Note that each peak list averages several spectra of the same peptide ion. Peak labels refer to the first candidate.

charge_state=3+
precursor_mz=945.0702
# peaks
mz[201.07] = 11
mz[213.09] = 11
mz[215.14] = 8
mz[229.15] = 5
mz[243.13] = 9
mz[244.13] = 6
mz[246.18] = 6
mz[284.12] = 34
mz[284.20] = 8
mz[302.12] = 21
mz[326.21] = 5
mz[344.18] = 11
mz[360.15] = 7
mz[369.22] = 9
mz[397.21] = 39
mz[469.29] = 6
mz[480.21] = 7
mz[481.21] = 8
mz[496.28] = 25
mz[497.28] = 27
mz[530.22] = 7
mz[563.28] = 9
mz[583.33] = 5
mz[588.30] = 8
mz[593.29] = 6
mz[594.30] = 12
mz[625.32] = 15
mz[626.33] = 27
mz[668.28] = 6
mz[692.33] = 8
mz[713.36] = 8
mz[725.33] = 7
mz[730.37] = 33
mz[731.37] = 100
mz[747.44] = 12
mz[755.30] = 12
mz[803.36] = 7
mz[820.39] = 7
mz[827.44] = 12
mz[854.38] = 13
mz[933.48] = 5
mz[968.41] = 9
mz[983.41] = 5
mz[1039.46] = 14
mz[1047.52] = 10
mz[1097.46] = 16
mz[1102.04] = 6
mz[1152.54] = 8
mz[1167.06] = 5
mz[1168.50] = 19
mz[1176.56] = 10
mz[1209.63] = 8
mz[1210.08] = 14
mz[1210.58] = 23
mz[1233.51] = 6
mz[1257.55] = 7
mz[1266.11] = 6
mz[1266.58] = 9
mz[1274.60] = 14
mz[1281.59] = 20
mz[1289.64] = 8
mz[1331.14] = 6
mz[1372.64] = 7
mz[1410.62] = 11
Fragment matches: [(668.28, "y3"), (755.30, "y4"), (854.38, "y5"), (983.41, "y6"), (1097.46, "y7"), (1168.50, "y8"), (1281.59, "y9"), (1410.62, "y10"), (1257.55, "y20^2"), (201.07, "b2-18"), (302.12, "b3-18")]
Candidates: {"MSTPDFSTAENNQELANEVSC(+305.07)LK": "90%"}
PTMs: glutathionylation on C21
Monoisotopic mass: 2832.1888 Da
Stretches of unproven order: M1-T3, P4-Q13, C21-K23

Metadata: Taxonomy: Escherichia coli. Fragmented by HCD.